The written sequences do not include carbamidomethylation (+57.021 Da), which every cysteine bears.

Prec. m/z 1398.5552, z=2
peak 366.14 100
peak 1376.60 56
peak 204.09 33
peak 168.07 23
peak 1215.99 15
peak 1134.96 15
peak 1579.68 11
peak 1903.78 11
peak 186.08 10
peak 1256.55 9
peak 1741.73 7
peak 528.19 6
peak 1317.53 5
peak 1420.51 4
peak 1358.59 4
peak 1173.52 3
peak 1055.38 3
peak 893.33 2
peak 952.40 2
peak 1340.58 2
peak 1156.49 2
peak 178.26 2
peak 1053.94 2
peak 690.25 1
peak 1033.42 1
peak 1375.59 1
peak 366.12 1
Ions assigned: nothing assigned
Match: none found

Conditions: The sample is from Homo sapiens. The digesting enzyme was trypsin. The measurements used Orbitrap Fusion Lumos as the mass spectrometer and HCD for fragmentation.